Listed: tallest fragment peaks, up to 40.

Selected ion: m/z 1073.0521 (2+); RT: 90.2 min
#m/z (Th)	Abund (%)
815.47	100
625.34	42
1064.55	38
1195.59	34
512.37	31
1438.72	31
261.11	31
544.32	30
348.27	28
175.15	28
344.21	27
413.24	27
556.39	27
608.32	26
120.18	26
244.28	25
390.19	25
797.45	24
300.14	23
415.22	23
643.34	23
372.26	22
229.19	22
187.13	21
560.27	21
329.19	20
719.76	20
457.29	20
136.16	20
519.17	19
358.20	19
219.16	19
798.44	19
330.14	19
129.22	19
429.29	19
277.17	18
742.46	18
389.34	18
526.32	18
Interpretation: SVIDEVVVC[Carbamidomethyl]DTIPLTDEIK
Estimated probability: 0.90
Modifications: carbamidomethylation on C9; Elemental formula: C93H157N21O34S; Measured neutral mass: 2144.090 Da; Peptide ends: one end was not made by the enzyme; Order not shown by the fragments: S1-V2, V8-I12, P13-D16, E17-K19
Annotated peaks: {"y3": 389.34, "y7": 815.47, "b2": 187.13, "b3": 300.14, "b4": 415.22, "b5": 544.32, "b6": 643.34, "b7": 742.46, "y3-17": 372.26, "y7-18": 797.45, "b5-18": 526.32, "b6-18": 625.34}

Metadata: Enzyme: trypsin. These spectra were measured on Orbitrap Fusion Lumos. Fragment m/z values are accurate only to about 0.5.